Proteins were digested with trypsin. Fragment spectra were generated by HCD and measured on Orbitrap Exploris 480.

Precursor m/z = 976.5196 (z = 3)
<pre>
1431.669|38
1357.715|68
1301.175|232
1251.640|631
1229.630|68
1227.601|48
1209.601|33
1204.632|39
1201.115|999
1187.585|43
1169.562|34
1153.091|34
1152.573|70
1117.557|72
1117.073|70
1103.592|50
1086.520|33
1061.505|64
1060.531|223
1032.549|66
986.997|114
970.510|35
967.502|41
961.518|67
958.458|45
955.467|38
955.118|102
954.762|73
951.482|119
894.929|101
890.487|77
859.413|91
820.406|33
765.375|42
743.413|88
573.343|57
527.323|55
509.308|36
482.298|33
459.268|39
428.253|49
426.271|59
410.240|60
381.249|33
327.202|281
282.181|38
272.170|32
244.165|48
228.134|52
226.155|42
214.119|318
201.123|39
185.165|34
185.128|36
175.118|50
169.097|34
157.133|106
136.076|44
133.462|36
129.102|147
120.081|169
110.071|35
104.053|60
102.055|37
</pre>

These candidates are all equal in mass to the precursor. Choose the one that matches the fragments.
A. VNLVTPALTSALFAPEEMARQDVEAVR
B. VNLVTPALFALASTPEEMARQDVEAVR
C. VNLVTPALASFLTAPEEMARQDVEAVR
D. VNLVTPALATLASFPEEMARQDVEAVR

VNLVTPALFALASTPEEMARQDVEAVR, candidate B.

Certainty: 99%
Explained peaks: 102.06 immonium E, 104.05 immonium M, 120.08 immonium F, 157.13 internal AL-CO, 169.10 internal PA, 175.12 y1, 185.13 internal AL, 201.12 internal VT, 214.12 b2, 228.13 internal NL, 282.18 internal PAL, 327.20 b3, 426.27 b4, 428.25 internal NLVT, 509.31 b5-H2O, 527.32 b5, 573.34 y5, 765.38 y13++, 859.41 y15++, 894.93 y16++, 951.48 y17++, 970.51 p-H2O+++, 987.00 y18++, 1060.53 y19++, 1117.07 y20++, 1152.57 y21++, 1201.12 y22++, 1251.64 y23++, 1301.18 y24++, 1357.72 y25++